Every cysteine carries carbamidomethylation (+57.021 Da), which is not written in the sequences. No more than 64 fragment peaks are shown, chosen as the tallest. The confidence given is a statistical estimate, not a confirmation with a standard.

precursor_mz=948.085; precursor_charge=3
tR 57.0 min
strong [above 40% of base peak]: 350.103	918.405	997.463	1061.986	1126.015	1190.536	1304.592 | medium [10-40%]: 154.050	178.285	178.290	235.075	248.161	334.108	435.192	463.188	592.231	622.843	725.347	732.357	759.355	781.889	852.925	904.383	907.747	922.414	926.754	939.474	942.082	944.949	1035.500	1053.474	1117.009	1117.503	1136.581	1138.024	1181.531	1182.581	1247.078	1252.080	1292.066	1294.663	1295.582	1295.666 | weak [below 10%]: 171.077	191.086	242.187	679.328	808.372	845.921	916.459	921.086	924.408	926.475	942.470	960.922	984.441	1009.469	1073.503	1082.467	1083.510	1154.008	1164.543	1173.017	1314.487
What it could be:
* SM(+15.99)DLEQECE(+14.02)QLREELNETNSETK | medium
* SM(+15.99)DLEQECEQLRE(+14.02)ELNETNSETK | very low
The peaks do not settle the modification site.
Matched peaks under the best match:
ion	m/z
b2-64	171.08
b2	235.08
y2	248.16
b3	350.10
a4	435.19
b4	463.19
b5	592.23
y6	679.33
y12(2+)	725.35
y13(2+)	781.89
y7	808.37
y14(2+)	845.92
b14(2+)	904.38
y8	922.41
p-64(3+)	926.75
p-18(3+)	942.08
b15(2+)	960.92
y16(2+)	997.46
y9	1035.50
y17-17(2+)	1053.47
y17(2+)	1061.99
b17(2+)	1082.47
y18-18(2+)	1117.01
y18-17(2+)	1117.50
y18(2+)	1126.02
y10	1164.54
y19-18(2+)	1181.53
y19(2+)	1190.54
y20(2+)	1247.08
y21-18(2+)	1295.58
y21(2+)	1304.59

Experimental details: The analysed material came from Escherichia coli. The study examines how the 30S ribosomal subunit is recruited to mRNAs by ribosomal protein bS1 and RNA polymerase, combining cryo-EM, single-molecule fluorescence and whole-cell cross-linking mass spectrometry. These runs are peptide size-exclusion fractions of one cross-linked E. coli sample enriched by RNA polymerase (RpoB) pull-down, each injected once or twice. Recorded for this sample: fraction: peptide SEC fraction 8. Peptides were generated by digestion with trypsin. Run on Orbitrap Fusion Lumos, fragmented with HCD.